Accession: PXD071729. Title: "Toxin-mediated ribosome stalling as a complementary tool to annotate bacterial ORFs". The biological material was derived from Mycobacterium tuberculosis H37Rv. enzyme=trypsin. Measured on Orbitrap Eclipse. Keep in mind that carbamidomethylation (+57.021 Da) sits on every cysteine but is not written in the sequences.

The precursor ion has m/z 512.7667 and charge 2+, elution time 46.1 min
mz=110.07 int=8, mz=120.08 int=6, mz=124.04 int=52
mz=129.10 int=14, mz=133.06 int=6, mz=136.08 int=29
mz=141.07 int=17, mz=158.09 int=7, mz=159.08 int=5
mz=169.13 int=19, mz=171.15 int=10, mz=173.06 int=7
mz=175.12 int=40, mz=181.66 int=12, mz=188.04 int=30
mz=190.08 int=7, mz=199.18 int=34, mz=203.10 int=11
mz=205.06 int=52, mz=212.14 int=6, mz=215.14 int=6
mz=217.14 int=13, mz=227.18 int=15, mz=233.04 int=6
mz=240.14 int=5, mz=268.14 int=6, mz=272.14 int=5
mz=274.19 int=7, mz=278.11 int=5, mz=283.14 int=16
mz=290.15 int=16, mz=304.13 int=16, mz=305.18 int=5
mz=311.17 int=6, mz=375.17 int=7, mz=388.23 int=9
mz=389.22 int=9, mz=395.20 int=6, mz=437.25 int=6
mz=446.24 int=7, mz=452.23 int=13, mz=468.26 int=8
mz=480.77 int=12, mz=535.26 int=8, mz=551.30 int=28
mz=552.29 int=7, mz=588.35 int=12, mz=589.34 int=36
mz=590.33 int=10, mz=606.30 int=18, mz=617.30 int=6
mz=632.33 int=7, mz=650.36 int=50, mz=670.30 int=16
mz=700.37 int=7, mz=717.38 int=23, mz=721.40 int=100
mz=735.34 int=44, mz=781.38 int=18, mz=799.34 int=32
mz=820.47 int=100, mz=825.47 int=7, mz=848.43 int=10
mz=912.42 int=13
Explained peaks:
175.12 y1 +R
274.19 y2 +V
437.25 y3 +Y
551.30 y4 +N
650.36 y5 +V
721.40 y6 +A
820.47 y7 +V
205.06 b2 +GM(+15.99)
304.13 b3 +V
375.17 b4 +A
158.09 y1-NH3
141.07 b2-CH4SO
240.14 b3-CH4SO
311.17 b4-CH4SO
480.77 precursor-CH4SO++
136.08 Imm-Y
Interpretation: GM(+15.99)VAVNYVR
Assignment confidence: 99%
Modifications: oxidation on M2
Elemental formula: C44H73N13O13S
Calculated monoisotopic mass: 1023.5172 Da
Explained intensity: 43%
Cleavages seen: 7 of 8
Source protein: ESX-5 secretion system protein EccC5 (eccC5, P9WNA5)
Position in protein: 1069-1077
Taxon: Mycobacterium tuberculosis
Observed mass: 1023.519 Da